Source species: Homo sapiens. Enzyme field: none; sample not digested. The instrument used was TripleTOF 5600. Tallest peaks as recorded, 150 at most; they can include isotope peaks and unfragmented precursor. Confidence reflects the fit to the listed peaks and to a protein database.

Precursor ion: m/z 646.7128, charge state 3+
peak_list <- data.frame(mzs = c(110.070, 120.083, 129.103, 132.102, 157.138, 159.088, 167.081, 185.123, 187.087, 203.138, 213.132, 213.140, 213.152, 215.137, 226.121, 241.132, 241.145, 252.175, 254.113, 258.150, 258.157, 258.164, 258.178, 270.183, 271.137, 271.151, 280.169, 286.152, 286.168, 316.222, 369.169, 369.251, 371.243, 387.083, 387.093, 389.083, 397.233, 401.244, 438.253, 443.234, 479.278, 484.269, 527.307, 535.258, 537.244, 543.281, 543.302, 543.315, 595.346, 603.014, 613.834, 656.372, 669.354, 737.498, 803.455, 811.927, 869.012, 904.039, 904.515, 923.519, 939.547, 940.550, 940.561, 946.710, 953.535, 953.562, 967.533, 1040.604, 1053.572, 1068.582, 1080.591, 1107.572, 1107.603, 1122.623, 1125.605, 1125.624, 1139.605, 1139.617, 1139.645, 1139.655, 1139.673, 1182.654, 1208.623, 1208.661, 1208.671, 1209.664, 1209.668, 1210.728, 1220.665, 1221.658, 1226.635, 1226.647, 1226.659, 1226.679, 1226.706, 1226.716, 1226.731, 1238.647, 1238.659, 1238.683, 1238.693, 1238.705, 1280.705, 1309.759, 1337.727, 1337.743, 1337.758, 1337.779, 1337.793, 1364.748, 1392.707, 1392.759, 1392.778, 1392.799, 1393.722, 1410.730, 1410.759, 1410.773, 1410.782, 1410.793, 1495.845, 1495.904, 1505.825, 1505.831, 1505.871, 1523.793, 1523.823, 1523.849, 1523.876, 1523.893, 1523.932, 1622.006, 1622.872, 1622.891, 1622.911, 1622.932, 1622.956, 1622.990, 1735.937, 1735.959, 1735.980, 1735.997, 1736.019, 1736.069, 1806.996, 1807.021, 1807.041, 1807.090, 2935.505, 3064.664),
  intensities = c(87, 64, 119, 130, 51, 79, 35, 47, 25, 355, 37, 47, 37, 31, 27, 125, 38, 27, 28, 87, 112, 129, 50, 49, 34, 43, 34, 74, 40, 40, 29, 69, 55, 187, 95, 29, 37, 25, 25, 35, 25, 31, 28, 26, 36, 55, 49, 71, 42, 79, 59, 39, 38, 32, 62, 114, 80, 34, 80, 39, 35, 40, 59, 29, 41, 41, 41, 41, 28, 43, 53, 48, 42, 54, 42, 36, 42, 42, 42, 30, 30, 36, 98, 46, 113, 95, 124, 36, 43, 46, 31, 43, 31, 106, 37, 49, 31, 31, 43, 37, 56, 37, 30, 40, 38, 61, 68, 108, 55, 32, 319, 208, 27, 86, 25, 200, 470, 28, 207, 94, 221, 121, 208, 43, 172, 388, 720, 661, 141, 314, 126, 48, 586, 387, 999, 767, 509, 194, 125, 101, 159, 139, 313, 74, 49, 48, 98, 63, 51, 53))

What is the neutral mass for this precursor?
1937.117 Da, where the mass equals 3 times (m/z − 1.00728).

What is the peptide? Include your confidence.
#1 WVKELQRQASPSIVIAL (almost certain)

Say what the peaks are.
132.102 = y1; 203.138 = y2; 258.157 = a2; 286.152 = b2; 316.222 = y3; 443.234 = internal RQAS; 543.302 = b4; 613.834 = b10 2+; 656.372 = b5; 803.455 = b14-NH3 2+; 923.519 = b7-NH3; 940.550 = b7; 1040.604 = a8; 1068.582 = b8; 1122.623 = b9-NH3; 1139.645 = b9; 1208.661 = b10-H2O; 1226.679 = b10; 1392.759 = b12-H2O; 1410.759 = b12; 1495.845 = a13; 1505.825 = b13-H2O; 1523.823 = b13; 1622.911 = b14; 1735.980 = b15; 1807.021 = b16